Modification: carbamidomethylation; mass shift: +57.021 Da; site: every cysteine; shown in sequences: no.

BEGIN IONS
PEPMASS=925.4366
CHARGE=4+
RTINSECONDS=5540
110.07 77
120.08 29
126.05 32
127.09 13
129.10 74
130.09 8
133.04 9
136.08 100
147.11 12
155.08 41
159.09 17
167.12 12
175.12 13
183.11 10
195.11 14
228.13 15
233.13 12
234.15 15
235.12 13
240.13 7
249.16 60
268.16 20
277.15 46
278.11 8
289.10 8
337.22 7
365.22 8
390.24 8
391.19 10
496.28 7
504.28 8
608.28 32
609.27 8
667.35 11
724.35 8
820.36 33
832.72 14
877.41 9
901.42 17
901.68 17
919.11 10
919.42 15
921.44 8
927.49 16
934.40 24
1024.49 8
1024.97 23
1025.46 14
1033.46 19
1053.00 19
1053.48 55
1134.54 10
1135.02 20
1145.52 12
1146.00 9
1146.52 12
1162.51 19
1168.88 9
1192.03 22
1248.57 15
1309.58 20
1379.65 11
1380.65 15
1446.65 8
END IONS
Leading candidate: PPPGIVEIDSEKFACQWLNAHFEVNPDCSVSR (confidence 0.90)
Theoretical neutral mass: 3697.7294 Da
Protein: AT-rich interactive domain-containing protein 2 (ARID2, Q68CP9)
Location: 511-542
Order taken from the database: P3-A20, P26-D27, C28-S31
Peak annotations:
mz,ion
110.07,H immonium
120.08,F immonium
133.04,C(cam) immonium
159.09,W immonium
167.12,a2
175.12,y1
195.11,b2
268.16,internal-PGI
365.22,internal-PPGI
496.28,internal-PGIVE
608.28,y5
820.36,y7
934.40,y8
1033.46,y9
1162.51,y10
1168.88,y30+++
1309.58,y11
1446.65,y12

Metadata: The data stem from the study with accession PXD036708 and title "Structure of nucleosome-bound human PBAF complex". The analysed material came from Homo sapiens. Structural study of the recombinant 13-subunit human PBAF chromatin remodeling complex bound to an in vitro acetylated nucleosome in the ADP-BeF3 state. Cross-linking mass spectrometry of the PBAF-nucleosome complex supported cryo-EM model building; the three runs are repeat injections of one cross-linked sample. The sample: strain: Expi293F; material: purified recombinant PBAF complex bound to acetylated nucleosome; treatment: DSS cross-linking with ADP-BeF3. Proteins were digested with trypsin. Mass spectrometer: Q Exactive. Fragmentation method: HCD.